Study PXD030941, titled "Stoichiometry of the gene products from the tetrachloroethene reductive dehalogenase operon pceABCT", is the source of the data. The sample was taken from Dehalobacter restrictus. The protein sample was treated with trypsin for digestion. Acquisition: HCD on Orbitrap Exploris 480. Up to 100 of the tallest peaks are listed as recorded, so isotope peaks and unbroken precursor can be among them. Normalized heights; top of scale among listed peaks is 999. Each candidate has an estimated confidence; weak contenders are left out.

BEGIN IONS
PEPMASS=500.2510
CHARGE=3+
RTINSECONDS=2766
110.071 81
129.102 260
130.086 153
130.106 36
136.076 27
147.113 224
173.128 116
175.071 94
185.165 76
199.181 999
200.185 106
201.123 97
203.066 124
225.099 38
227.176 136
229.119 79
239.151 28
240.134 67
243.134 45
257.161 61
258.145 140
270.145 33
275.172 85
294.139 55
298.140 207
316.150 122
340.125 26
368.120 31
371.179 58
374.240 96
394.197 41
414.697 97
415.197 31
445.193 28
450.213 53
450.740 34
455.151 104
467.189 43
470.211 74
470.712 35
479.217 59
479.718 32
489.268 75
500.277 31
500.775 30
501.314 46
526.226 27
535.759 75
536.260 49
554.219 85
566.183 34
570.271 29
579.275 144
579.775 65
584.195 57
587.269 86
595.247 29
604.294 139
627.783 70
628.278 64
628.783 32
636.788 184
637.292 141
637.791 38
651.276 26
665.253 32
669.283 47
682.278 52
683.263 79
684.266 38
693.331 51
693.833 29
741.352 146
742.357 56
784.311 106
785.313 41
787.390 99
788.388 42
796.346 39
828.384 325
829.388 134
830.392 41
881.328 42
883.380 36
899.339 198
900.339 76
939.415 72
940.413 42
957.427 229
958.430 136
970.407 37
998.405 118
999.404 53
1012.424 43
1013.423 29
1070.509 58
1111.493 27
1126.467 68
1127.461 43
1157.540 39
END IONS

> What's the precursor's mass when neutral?
1497.731 Da, i.e. (m/z − 1.00728) × 3.

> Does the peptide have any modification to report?
Negative.

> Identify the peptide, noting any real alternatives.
{"LIDSLESHDDVQK": "very high"}

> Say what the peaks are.
110.071 (imm(H)), 129.102 (y(1)-H2O), 130.086 (y(1)-NH3), 130.106 (y(1)-H2O iso1), 147.113 (y(1)), 173.128 (internal SL-CO), 175.071 (internal DS-CO), 199.181 (a(2)), 200.185 (a(2) iso1), 201.123 (internal SL), 203.066 (internal DS), 225.099 (internal SH), 227.176 (b(2)), 229.119 (internal ID), 243.134 (internal LE), 257.161 (y(2)-H2O), 258.145 (y(2)-NH3), 275.172 (y(2)), 294.139 (y(5)-NH3++), 298.140 (internal IDS-H2O), 316.150 (internal IDS), 340.125 (internal SHD), 368.120 (internal HDD), 371.179 (y(6)++), 374.240 (y(3)), 414.697 (y(7)++), 415.197 (y(7)++ iso1), 445.193 (internal DSLE), 455.151 (internal SHDD), 467.189 (internal HDDV), 470.211 (y(8)-H2O++), 470.712 (y(8)-H2O++ iso1), 479.217 (y(8)++), 479.718 (y(8)++ iso1), 489.268 (y(4)), 535.759 (y(9)++), 536.260 (y(9)++ iso1), 570.271 (y(10)-H2O++), 579.275 (y(10)++), 579.775 (y(10)++ iso1), 587.269 (y(5)-NH3), 604.294 (y(5)), 627.783 (y(11)-H2O++), 636.788 (y(11)++), 637.292 (y(11)++ iso1), 637.791 (y(11)++ iso2), 693.331 (y(12)++), 693.833 (y(12)++ iso1), 741.352 (y(6)), 742.357 (y(6) iso1), 828.384 (y(7)), 829.388 (y(7) iso1), 830.392 (y(7) iso2), 939.415 (y(8)-H2O), 940.413 (y(8)-H2O iso1), 957.427 (y(8)), 958.430 (y(8) iso1), 1070.509 (y(9)), 1157.540 (y(10))

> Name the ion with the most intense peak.
The ion observed at m/z 199.181 is a(2). It represents the first 2 residues (LI), charge 1+, minus CO.